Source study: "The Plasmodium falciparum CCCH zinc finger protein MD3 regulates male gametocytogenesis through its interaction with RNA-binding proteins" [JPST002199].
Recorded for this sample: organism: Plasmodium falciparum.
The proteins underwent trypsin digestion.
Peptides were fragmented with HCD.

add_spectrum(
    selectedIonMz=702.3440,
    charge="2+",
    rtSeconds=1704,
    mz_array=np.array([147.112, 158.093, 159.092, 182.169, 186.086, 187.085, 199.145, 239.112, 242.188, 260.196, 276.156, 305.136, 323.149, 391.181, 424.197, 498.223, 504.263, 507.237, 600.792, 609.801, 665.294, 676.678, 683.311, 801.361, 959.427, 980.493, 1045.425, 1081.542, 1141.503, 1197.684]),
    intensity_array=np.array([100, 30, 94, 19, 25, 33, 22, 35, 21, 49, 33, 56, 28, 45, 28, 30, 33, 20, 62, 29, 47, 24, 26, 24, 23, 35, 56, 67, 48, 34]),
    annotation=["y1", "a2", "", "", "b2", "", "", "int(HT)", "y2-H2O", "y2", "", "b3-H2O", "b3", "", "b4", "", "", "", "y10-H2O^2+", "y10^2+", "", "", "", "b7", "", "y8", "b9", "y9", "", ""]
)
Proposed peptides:
* NAHTYDVEDVLK: 99%
Molecular formula: C61H94N16O22; Share of listed intensity explained: 55%; Backbone bonds with an ion: 7 of 11